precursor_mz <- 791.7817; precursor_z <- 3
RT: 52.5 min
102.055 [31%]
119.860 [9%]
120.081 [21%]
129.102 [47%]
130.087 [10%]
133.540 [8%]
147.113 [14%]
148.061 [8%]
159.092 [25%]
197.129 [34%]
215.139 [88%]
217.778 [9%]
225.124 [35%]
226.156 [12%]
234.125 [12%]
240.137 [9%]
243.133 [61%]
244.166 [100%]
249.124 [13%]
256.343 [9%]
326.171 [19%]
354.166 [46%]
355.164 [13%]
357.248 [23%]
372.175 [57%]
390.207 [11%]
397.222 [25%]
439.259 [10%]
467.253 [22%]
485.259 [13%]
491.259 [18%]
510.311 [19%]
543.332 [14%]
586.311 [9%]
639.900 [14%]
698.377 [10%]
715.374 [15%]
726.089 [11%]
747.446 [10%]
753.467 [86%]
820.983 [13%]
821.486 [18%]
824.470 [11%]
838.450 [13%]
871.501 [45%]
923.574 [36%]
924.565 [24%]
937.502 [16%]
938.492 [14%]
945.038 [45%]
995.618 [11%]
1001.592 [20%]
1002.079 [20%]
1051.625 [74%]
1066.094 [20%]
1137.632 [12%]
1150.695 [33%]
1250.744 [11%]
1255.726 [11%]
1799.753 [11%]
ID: ELELFTFSQKVGAGLPLWLPK (0.99)
Modifications: none; Bond coverage: 15 of 20; Order not shown by the fragments: E1-L2, S8-Q9, G12-A13, G14-L15, P16-L17
Annotation:
m/z 147.113: y1
m/z 244.166: y2
m/z 357.248: y3
m/z 543.332: y4
m/z 753.467: y6
m/z 923.574: y8
m/z 1051.625: y10
m/z 1150.695: y11
m/z 639.900: y12^2+
m/z 747.446: y14^2+
m/z 820.983: y15^2+
m/z 871.501: y16^2+
m/z 945.038: y17^2+
m/z 1001.592: y18^2+
m/z 1066.094: y19^2+
m/z 243.133: b2
m/z 372.175: b3
m/z 485.259: b4
m/z 129.102: y1-18
m/z 130.087: y1-17
m/z 226.156: y2-18
m/z 225.124: b2-18
m/z 354.166: b3-18
m/z 467.253: b4-18
m/z 715.374: b6-18
m/z 102.055: a1
m/z 215.139: a2
m/z 249.124: int FT
m/z 397.222: int PLW
m/z 491.259: int FSQK
m/z 510.311: int LPLW
m/z 120.081: imm F
m/z 159.092: imm W
m/z 821.486: y15^2+ 13C

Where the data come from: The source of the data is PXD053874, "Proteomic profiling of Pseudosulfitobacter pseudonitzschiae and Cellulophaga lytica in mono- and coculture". The study covers Cellulophaga lytica and Pseudosulfitobacter pseudonitzschiae. Sample details: material: cells from agar colonies; medium: RMAR agar (1.2% agar). The protease here was trypsin. How were the spectra acquired? On Orbitrap Exploris 480, using HCD.